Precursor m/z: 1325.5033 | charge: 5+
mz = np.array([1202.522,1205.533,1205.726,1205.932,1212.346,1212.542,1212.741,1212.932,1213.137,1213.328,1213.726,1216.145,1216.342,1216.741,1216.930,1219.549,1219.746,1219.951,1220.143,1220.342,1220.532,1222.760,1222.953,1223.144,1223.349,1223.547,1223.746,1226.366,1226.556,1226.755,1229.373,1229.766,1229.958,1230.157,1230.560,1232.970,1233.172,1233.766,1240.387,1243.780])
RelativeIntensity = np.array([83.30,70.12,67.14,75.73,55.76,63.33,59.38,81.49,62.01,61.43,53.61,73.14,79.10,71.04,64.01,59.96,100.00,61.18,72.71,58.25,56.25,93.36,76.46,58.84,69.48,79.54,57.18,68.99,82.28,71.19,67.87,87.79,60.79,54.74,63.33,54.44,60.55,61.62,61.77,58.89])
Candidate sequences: no reliable match
Neutral mass: 6622.480 Da

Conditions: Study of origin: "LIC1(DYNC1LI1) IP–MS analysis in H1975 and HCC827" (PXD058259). Sample origin: Homo sapiens. Sample conditions: strain: NCI-H1975; material: cell lysate immunoprecipitate; extract: anti-V5 immunoprecipitation, in-gel digest. The peptides come from proteins digested with trypsin. Precursor fragmentation: HCD.